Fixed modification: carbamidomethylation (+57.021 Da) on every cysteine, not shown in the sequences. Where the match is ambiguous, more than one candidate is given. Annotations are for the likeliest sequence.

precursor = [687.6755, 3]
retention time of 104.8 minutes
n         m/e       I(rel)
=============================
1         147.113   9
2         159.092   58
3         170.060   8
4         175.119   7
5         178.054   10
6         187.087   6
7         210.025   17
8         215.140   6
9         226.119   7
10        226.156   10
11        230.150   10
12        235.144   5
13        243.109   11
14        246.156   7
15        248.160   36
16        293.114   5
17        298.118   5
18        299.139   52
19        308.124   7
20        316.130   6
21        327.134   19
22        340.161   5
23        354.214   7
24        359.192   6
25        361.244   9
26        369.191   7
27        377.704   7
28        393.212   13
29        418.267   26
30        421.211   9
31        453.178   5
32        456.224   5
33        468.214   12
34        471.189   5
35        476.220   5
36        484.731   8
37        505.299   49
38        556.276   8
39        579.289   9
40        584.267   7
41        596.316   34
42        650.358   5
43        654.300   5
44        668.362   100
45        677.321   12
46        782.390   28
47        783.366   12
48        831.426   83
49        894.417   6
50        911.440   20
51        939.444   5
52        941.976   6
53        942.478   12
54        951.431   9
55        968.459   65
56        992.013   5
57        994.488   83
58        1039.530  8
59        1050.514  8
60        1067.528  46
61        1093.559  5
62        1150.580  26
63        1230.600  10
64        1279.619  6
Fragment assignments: 147.113 (y(1)+), 159.092 (imm(W)), 215.140 (internal IT), 226.119 (b(4)-NH3++), 226.156 (b(2)+), 230.150 (y(2)-H2O+), 243.109 (internal QN), 248.160 (y(2)+), 298.118 (internal WE-H2O), 299.139 (internal YY-CO), 308.124 (internal YSG), 316.130 (internal WE), 327.134 (internal YY), 340.161 (internal PQN), 354.214 (b(3)+), 359.192 (internal SGIT), 361.244 (y(3)+), 418.267 (y(4)+), 421.211 (internal YSGI), 456.224 (b(7)++), 471.189 (internal YYSG), 476.220 (b(8)-NH3++), 484.731 (b(8)++), 505.299 (y(5)+), 579.289 (b(5)-NH3+), 596.316 (b(5)+), 650.358 (y(6)-H2O+), 654.300 (internal PQNQW), 668.362 (y(6)+), 782.390 (b(6)+), 831.426 (y(7)+), 894.417 (b(7)-NH3+), 911.440 (b(7)+), 951.431 (b(8)-NH3+), 968.459 (b(8)+), 994.488 (y(8)+), 1039.530 (a(9)+), 1067.528 (b(9)+), 1093.559 (y(9)+), 1150.580 (y(10)+), 1230.600 (b(10)+), 1279.619 (y(11)+)
Possible peptides:
#1 KPQNQWEGVYYYSGITK | 0.99
Modified residues: none
Theoretical neutral mass: 2060.0003 Da
Precursor error: +2.1 ppm
Matched intensity: 83%
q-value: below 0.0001
Protein match: Pentacotripeptide-repeat region of PRORP domain-containing protein (LtaPh_2904451, A0A640KL19)
Residues: 26-42
Protein's organism: Leishmania tarentolae
Precursor neutral mass: 2060.005 Da

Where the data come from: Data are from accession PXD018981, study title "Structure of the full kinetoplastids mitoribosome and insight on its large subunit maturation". The study's record names Leishmania tarentolae and Trypanosoma cruzi cruzi. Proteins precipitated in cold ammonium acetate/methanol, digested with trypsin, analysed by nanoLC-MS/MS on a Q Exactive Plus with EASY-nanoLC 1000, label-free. The digesting enzyme was trypsin. The spectra were recorded with HCD fragmentation.